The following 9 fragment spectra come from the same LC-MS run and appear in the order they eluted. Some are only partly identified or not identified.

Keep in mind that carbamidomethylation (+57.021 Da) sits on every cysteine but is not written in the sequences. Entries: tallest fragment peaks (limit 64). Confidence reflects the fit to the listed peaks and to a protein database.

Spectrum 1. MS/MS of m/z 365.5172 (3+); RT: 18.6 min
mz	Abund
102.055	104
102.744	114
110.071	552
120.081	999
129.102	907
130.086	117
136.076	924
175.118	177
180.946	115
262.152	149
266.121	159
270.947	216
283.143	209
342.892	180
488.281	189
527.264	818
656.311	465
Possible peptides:
  KYFEAGHSR - confident
Fragment matches: 102.055 imm. E | 110.071 imm. H | 120.081 imm. F | 136.076 imm. Y | 175.118 y1 | 262.152 y2 | 527.264 y5 | 656.311 y6

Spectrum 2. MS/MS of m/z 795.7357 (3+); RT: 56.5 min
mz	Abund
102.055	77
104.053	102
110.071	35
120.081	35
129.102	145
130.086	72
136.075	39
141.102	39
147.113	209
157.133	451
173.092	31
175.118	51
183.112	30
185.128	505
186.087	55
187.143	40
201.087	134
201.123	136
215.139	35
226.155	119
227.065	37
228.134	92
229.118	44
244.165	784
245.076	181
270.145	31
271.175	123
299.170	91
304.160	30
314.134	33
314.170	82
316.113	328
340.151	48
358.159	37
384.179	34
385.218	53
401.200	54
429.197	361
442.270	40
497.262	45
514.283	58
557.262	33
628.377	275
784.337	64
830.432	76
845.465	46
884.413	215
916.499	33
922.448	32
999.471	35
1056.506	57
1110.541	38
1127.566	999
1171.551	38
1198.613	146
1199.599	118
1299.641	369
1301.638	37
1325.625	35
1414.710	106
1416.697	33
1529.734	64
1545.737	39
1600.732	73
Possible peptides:
  LAEDIAGGLM(ox)VTAPAESDLRDPK - confident
Fragment matches: 102.055 imm. E | 104.053 imm. M | 129.102 y1-H2O | 130.086 y1-NH3 | 147.113 y1 | 157.133 a2 | 173.092 TA internal | 183.112 VT-H2O internal | 185.128 b2 | 186.087 AGG internal | 201.087 AE internal | 201.123 VT internal | 226.155 y2-H2O | 227.065 ED-H2O internal | 228.134 GGL internal | 229.118 DI internal | 244.165 y2 | 245.076 ED internal | 270.145 TAP internal | 299.170 IAGG internal | 314.170 b3 | 316.113 AED internal | 340.151 EDI-H2O internal | 358.159 EDI internal | 385.218 DLR internal | 401.200 a4 | 429.197 b4 | 628.377 y5 | 830.432 y7 | 1110.541 y10-NH3 | 1127.566 y10 | 1198.613 y11 | 1299.641 y12 | 1545.737 y14

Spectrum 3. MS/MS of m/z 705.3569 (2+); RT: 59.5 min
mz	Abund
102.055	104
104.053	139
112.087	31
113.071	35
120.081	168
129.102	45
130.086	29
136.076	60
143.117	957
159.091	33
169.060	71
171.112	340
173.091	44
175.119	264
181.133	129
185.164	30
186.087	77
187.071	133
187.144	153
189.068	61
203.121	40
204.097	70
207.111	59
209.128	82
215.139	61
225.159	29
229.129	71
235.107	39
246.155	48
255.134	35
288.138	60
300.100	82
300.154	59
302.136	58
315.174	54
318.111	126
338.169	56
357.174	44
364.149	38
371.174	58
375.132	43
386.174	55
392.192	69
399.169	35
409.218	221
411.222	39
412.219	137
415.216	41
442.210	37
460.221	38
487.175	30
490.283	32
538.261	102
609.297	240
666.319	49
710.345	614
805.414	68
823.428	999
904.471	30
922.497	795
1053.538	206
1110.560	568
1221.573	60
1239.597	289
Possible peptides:
  GIEGMVLTAEYAR - confident
Fragment matches: 102.055 imm. E | 104.053 imm. M | 112.087 imm. R-NH3 | 136.076 imm. Y | 143.117 a2 | 169.060 EG-H2O internal | 171.112 b2 | 173.091 TA internal | 175.119 y1 | 187.071 EG internal | 187.144 LT-CO internal | 189.068 GM internal | 207.111 YA-CO internal | 215.139 LT internal | 229.129 y2-NH3 | 235.107 YA internal | 246.155 y2 | 288.138 GMV internal | 300.100 EGM-H2O internal | 300.154 b3 | 302.136 TAE internal | 318.111 EGM internal | 357.174 b4 | 364.149 AEY internal | 392.192 y3-NH3 | 409.218 y3 | 412.219 y7 2+ | 415.216 LTAE internal | 538.261 y4 | 609.297 y5 | 710.345 y6 | 805.414 y7-H2O | 823.428 y7 | 922.497 y8 | 1053.538 y9 | 1110.560 y10 | 1239.597 y11

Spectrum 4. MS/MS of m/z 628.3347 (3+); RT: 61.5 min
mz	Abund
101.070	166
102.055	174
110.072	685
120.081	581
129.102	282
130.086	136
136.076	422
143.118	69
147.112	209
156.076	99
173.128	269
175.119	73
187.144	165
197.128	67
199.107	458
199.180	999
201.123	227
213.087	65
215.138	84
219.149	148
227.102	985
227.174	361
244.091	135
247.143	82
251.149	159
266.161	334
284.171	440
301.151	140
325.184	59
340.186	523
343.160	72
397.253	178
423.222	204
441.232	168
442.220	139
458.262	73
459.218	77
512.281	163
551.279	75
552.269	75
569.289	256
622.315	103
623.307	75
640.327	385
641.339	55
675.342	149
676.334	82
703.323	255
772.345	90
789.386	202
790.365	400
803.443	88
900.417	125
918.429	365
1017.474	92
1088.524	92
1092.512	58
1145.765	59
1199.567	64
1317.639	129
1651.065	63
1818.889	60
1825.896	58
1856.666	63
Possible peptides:
  LLPELTQAVENYDIHK - confident
Fragment matches: 101.070 imm. Q | 102.055 imm. E | 110.072 imm. H | 129.102 y1-H2O | 130.086 y1-NH3 | 136.076 imm. Y | 147.112 y1 | 199.180 a2 | 227.174 b2 | 266.161 y2-H2O | 284.171 y2 | 301.151 TQA internal | 340.186 LPE internal | 343.160 VEN internal | 397.253 y3 | 441.232 PELT internal | 512.281 y4 | 569.289 PELTQ internal | 640.327 PELTQA internal | 675.342 y5 | 789.386 y6 | 900.417 y7-H2O | 918.429 y7 | 1088.524 y9 | 1199.567 y10-NH3 | 1317.639 y11

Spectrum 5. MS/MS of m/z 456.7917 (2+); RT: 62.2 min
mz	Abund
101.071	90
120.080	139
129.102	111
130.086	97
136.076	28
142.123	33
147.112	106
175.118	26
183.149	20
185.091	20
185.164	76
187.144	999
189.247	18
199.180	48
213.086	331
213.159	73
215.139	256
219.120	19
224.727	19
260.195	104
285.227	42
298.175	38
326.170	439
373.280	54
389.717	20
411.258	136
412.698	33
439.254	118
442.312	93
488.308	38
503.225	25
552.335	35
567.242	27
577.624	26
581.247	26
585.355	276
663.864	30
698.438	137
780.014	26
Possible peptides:
  TLLPDILK - confident
Fragment matches: 129.102 y1-H2O | 130.086 y1-NH3 | 147.112 y1 | 185.091 PD-CO internal | 187.144 a2 | 213.086 PD internal | 215.139 b2 | 260.195 y2 | 326.170 LPD internal | 373.280 y3 | 439.254 LLPD internal | 488.308 y4 | 585.355 y5 | 698.438 y6

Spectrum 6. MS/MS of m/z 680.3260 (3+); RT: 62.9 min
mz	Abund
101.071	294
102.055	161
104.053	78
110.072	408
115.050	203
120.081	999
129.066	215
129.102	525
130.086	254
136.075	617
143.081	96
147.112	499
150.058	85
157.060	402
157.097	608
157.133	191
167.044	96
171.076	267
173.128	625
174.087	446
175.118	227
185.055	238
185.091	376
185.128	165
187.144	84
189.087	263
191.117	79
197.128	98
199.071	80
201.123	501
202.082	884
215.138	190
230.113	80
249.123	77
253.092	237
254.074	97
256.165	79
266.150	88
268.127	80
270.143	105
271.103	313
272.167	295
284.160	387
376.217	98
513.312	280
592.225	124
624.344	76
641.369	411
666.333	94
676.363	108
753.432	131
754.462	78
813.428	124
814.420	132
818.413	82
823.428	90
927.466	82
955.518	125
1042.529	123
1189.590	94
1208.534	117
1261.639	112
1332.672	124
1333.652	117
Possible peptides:
  ESPSEYDYLSNIQLQPR - fairly confident
Fragment matches: 101.071 imm. Q | 102.055 a1 | 136.075 imm. Y | 175.118 y1 | 189.087 a2 | 199.071 b2-H2O | 272.167 y2 | 513.312 y4 | 624.344 y5-NH3 | 641.369 y5 | 754.462 y6 | 955.518 y8

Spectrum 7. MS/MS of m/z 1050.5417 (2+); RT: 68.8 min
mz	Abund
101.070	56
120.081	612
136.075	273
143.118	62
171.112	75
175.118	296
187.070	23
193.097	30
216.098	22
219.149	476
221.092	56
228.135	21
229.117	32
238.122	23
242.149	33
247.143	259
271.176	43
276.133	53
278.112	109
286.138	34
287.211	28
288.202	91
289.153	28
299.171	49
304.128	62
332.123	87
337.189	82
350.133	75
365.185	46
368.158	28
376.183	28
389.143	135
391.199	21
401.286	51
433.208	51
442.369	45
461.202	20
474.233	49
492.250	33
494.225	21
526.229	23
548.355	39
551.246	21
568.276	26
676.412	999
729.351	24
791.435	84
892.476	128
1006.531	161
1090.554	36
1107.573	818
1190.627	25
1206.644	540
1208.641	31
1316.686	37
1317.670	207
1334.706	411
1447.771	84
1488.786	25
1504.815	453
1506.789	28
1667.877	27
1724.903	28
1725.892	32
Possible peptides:
  FVEGYGLQVTNTDGAFIIR - confident
Fragment matches: 101.070 imm. Q | 120.081 imm. F | 136.075 imm. Y | 143.118 GL-CO internal | 171.112 GL internal | 175.118 y1 | 187.070 EG internal | 193.097 GY-CO internal | 216.098 TN internal | 219.149 a2 | 221.092 GY internal | 228.135 QV internal | 229.117 VE internal | 242.149 LQ internal | 247.143 b2 | 271.176 y2-NH3 | 276.133 GAF internal | 278.112 GYG internal | 286.138 VEG internal | 288.202 y2 | 299.171 GLQ internal | 332.123 EGY-H2O internal | 350.133 EGY internal | 376.183 b3 | 391.199 GYGL internal | 401.286 y3 | 433.208 b4 | 548.355 y4 | 676.412 y6 | 791.435 y7 | 892.476 y8 | 1006.531 y9 | 1090.554 y10-NH3 | 1107.573 y10 | 1206.644 y11 | 1316.686 y12-H2O | 1317.670 y12-NH3 | 1334.706 y12 | 1447.771 y13 | 1504.815 y14 | 1667.877 y15 | 1724.903 y16 | 1725.892 y16 iso1

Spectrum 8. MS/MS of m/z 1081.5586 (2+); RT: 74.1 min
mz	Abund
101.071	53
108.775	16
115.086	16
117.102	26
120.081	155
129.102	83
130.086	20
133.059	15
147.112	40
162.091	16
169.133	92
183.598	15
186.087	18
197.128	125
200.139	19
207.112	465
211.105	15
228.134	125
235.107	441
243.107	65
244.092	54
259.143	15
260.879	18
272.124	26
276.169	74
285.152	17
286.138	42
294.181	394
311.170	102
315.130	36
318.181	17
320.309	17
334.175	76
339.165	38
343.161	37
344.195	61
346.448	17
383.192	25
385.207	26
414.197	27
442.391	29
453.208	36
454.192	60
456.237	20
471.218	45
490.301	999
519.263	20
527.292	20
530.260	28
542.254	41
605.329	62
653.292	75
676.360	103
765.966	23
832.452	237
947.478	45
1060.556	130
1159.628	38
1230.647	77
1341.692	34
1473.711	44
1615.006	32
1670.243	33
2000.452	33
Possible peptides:
  SFVQGGIDQAVLDGVADPVFK - confident
Fragment matches: 101.071 imm. Q | 120.081 imm. F | 129.102 y1-H2O | 130.086 y1-NH3 | 147.112 y1 | 169.133 PV-CO internal | 186.087 QG internal | 197.128 PV internal | 200.139 VQ-CO internal | 207.112 a2 | 228.134 VQ internal | 235.107 b2 | 243.107 QGG internal | 244.092 DQ internal | 272.124 DGV internal | 276.169 y2-H2O | 285.152 VQG internal | 286.138 GID internal | 294.181 y2 | 315.130 DQA internal | 334.175 b3 | 343.161 GGID internal | 344.195 PVF internal | 383.192 VADP internal | 385.207 VLDG internal | 414.197 GIDQ internal | 490.301 y4 | 605.329 y5 | 676.360 y6 | 832.452 y8 | 947.478 y9 | 1060.556 y10 | 1159.628 y11 | 1341.692 y13-NH3

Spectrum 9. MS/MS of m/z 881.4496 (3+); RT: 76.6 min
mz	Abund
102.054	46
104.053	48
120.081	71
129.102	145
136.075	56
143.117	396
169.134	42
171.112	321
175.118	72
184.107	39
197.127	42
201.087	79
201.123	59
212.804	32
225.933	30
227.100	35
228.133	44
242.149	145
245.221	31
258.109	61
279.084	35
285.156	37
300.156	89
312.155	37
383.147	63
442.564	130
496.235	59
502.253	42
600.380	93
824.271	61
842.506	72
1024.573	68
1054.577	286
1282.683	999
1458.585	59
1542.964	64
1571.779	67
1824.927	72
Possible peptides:
  GLADLAEGVQM(ox)MKPMPDLEALLQR - tentative
  GLADLAEGVQMM(ox)KPMPDLEALLQR - doubtful
Fragment matches (best match): 102.054 imm. E | 104.053 imm. M | 143.117 a2 | 171.112 b2 | 175.118 y1 | 201.087 AE internal | 228.133 VQ internal | 242.149 b3 | 258.109 AEG internal | 279.084 M(ox)M internal | 285.156 GVQ internal | 300.156 LAD internal | 600.380 y5 | 842.506 y7 | 1054.577 y9 | 1282.683 y11

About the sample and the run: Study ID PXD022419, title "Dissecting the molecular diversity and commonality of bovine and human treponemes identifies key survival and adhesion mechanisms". Comparative genomics of bovine digital dermatitis treponemes, human treponemes and a bovine gastrointestinal treponeme, supported by shotgun proteomics of the sequenced strains grown in routine culture. Proteomes were used to confirm expression of genes unique to bovine strains, such as the phosphate utilisation cluster and the mannuronic acid sugar pathway. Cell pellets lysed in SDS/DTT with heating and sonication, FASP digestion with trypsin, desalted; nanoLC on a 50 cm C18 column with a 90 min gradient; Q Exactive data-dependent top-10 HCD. Sample conditions: material: cell pellet. Digested with trypsin. MS instrument: Q Exactive.